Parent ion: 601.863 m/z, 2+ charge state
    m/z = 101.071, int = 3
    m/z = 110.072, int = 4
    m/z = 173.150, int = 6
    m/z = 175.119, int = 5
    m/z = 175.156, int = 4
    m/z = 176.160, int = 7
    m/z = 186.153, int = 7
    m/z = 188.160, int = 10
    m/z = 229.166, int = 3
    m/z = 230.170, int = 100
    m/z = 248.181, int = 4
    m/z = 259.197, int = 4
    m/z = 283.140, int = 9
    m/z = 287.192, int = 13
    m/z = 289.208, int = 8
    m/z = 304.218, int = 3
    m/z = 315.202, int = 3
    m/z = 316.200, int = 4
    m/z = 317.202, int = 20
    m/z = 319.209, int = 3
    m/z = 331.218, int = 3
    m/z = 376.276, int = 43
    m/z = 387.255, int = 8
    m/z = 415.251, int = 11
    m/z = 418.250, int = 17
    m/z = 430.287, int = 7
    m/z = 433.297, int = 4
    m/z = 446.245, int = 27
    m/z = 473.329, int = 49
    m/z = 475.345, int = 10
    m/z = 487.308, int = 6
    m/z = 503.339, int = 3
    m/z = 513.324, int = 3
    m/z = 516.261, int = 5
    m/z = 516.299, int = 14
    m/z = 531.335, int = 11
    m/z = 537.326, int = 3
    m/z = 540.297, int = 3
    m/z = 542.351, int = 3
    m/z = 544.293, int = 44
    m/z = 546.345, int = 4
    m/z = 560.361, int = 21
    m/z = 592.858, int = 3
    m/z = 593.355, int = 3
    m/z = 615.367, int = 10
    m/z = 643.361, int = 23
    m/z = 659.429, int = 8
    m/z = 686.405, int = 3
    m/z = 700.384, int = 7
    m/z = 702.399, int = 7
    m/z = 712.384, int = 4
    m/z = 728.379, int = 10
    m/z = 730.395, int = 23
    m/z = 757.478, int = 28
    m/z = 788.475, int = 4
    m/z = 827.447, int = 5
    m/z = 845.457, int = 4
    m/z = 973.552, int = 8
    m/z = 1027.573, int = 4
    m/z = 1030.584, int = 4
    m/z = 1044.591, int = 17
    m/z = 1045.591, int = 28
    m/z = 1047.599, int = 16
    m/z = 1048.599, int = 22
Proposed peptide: (tmt)-GQEVSPK(tmt), 0.99
Share of listed intensity explained: 53%; Species: Mus musculus; Precursor neutral mass: 1201.711 Da
Explained peaks: immonium Q at 101.071, tag ion at 230.170, a1 at 259.197, b1 at 287.192, y1 at 376.276, a2 at 387.255, b2 at 415.251, y2 at 473.329, a3 at 516.299, y3-H2O at 542.351, b3 at 544.293, y3 at 560.361, prec-H2O++ at 592.858, prec-H2O++ isotope at 593.355, a4 at 615.367, b4 at 643.361, y4 at 659.429, a5 at 702.399, b5-H2O at 712.384, b5 at 730.395, y5 at 788.475, b6 at 827.447

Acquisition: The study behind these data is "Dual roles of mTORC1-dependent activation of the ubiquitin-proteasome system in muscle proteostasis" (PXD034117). The biological material was derived from Mus musculus. Recorded for this sample: material: skeletal muscle. Digestion was done with trypsin. What were the spectra measured on? Q Exactive HF.